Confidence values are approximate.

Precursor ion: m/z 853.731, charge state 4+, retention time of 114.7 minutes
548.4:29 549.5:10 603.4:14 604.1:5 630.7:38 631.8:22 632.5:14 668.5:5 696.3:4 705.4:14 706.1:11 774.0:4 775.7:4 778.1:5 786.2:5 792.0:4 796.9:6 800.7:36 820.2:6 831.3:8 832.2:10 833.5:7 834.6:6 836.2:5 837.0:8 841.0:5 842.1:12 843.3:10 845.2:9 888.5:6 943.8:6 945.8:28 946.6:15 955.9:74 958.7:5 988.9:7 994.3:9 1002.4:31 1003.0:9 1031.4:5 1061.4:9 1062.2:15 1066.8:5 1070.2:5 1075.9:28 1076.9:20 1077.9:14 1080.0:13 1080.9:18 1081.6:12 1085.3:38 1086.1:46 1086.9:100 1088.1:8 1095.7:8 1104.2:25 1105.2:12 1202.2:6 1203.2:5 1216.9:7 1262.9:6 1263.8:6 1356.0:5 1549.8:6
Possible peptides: {"[+304.2071]-QTQQRPTDMSALNNLFGPQK[+304.2071]PK[+304.2071]": "very strong, 99%"}
Chemical formula: C131[13C]21H250N36[15N]6O43S | Monoisotopic mass: 3410.8914 Da | Bond coverage: 8 of 21 | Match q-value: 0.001 | Residues whose order the peaks leave open: Q1-D8, M9-N13, P18-Q19, P21-K22
Peak assignments:
ion	m/z
y2	548.4
y5²⁺	603.4
y6	1262.9
y7²⁺	705.4
b8²⁺	630.7
b13²⁺	888.5
b14²⁺	945.8
b15²⁺	1002.4
b16²⁺	1075.9
b17²⁺	1104.2
b19²⁺	1216.9
b20³⁺	955.9
y2 13C	549.5
y6 13C	1263.8

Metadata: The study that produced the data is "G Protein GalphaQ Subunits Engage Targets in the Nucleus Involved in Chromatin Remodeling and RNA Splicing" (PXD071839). The sample was prepared from Homo sapiens. The sample: strain: HEK293A; material: cells; extract: streptavidin pulldown of biotinylated proteins; multiplexed conditions: Galphaq(Q209L)-TurboID, Galphaq(wild type)-TurboID, TurboID-CaaX control. The protease used was trypsin. MS instrument: Orbitrap Fusion | fragmentation: CID. The fragment scans are low resolution (about ±0.5 m/z).